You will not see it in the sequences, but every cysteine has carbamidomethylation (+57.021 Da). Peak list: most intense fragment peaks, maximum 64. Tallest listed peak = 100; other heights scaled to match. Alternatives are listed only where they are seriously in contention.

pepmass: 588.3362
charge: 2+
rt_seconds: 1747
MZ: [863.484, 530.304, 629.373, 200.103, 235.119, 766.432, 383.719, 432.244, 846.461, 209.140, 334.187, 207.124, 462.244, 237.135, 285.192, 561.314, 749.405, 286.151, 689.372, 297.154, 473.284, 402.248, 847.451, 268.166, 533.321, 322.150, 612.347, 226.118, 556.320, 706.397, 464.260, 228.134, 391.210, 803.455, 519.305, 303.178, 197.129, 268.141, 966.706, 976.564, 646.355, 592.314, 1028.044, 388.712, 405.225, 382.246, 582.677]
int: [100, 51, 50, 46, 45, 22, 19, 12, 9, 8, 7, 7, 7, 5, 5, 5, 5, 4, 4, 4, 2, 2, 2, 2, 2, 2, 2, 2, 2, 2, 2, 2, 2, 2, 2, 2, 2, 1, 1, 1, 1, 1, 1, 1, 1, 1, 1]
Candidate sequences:
  GAALPHVGAVQR (confidence 99%)
PTMs: none
Elemental formula: C51H86N18O14
Mass error: +0.6 ppm
Share of listed intensity explained: 90%
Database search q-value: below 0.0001
Neutral mass: 1174.658 Da
Order not shown by the fragments: G1-A3, Q11-R12
Fragment annotation: 303.178 -> y2, 402.248 -> y3, 473.284 -> y4, 530.304 -> y5, 629.373 -> y6, 766.432 -> y7, 383.719 -> y7(2+), 863.484 -> y8, 432.244 -> y8(2+), 976.564 -> y9, 200.103 -> b3, 286.151 -> y2-NH3, 612.347 -> y6-NH3, 749.405 -> y7-NH3, 846.461 -> y8-NH3, 207.124 -> internal PH-CO, 209.140 -> internal HV-CO, 228.134 -> internal VQ, 235.119 -> internal PH, 237.135 -> internal HV, 334.187 -> internal PHV, 391.210 -> internal PHVG, 462.244 -> internal PHVGA, 561.314 -> internal PHVGAV

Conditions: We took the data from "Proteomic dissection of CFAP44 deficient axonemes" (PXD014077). The sample derives from Leishmania mexicana MHOM/GT/2001/U1103. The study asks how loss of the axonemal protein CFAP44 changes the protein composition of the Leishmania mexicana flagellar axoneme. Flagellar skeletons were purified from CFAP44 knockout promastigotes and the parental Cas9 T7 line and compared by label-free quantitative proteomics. Recorded for this sample: strain: MHOM/GT/2001/U1103 Cas9 T7; material: flagellar skeletons (axonemes) of promastigotes; genotype: parental (Cas9 T7); extract: detergent- and salt-insoluble flagellar skeleton fraction. The sample was digested using trypsin. The instrument in this experiment was Q Exactive; ions were fragmented by HCD.